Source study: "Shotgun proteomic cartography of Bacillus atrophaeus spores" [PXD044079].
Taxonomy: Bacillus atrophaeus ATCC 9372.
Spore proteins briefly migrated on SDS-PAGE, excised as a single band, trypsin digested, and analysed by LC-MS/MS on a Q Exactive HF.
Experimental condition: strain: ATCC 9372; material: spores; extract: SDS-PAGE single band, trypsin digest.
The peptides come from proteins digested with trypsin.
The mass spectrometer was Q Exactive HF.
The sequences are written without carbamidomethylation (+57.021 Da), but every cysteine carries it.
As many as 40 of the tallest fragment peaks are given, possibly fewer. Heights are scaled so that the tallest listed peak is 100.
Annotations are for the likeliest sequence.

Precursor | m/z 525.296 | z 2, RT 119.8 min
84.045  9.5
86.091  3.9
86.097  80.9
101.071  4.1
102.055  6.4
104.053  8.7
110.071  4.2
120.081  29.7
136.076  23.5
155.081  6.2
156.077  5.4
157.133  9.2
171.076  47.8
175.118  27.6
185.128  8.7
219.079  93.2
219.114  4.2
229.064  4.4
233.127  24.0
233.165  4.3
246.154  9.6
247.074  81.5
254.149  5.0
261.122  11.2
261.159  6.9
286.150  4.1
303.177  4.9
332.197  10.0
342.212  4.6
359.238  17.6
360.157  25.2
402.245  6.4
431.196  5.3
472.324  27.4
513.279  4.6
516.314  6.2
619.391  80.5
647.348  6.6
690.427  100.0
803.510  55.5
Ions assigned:
86.10,imm. L/I
104.05,imm. M
120.08,imm. F
157.13,internal LA-CO
175.12,y1
185.13,internal LA
219.08,a2
219.11,internal AF
229.06,b2-H2O
233.17,internal FL-CO
246.15,y2
247.07,b2
261.16,internal FL
332.20,internal LAF
342.21,y3-NH3
359.24,y3
360.16,b3
431.20,b4
472.32,y4
619.39,y5
690.43,y6
803.51,y7
Proposed peptides:
#1 DMLAFLLAR (confidence 0.99)
Modifications: none
Chemical formula: C48H80N12O12S
Matched intensity: 79%
Taxon: Bacillus atrophaeus
Measured neutral mass: 1048.577 Da